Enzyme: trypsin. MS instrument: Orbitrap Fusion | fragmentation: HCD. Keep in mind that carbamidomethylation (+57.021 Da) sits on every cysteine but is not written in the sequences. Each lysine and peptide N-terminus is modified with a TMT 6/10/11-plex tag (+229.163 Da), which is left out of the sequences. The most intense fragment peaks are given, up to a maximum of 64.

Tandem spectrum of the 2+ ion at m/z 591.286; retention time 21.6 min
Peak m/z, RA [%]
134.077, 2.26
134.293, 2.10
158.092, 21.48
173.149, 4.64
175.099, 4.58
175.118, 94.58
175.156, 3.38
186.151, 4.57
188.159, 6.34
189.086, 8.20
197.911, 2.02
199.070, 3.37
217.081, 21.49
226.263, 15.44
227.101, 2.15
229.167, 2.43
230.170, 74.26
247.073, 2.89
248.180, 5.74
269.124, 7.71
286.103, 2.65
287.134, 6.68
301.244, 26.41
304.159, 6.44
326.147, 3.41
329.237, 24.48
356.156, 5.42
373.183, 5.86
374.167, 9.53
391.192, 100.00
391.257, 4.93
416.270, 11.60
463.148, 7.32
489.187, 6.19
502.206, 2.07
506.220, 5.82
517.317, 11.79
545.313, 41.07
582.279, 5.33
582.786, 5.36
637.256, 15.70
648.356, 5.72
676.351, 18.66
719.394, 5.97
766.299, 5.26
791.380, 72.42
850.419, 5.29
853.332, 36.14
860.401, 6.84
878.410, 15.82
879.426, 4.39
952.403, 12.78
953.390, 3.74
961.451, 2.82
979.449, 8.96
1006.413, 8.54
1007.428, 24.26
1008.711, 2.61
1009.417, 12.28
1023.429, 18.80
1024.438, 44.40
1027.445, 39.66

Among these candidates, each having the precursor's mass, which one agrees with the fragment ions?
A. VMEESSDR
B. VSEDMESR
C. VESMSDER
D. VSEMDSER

Choice D (VSEMDSER). For the b and y ions, the match counts are 3 for A, 9 for B, 9 for C and 13 for D.

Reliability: 0.99
Assignments:
158.092 y1-NH3
175.118 y1
189.086 SE-CO internal
199.070 SE-H2O internal
217.081 SE internal
230.170 cleaved tag
247.073 MD internal
287.134 y2-NH3
301.244 a1
304.159 y2
329.237 b1
373.183 y3-H2O
374.167 y3-NH3
391.192 y3
416.270 b2
463.148 SEMD internal
489.187 y4-NH3
506.220 y4
517.317 a3
545.313 b3
582.279 prec-H2O++
582.786 prec-H2O++ 13C
637.256 y5
648.356 a4
676.351 b4
766.299 y6
791.380 b5
850.419 a6
853.332 y7
860.401 b6-H2O
878.410 b6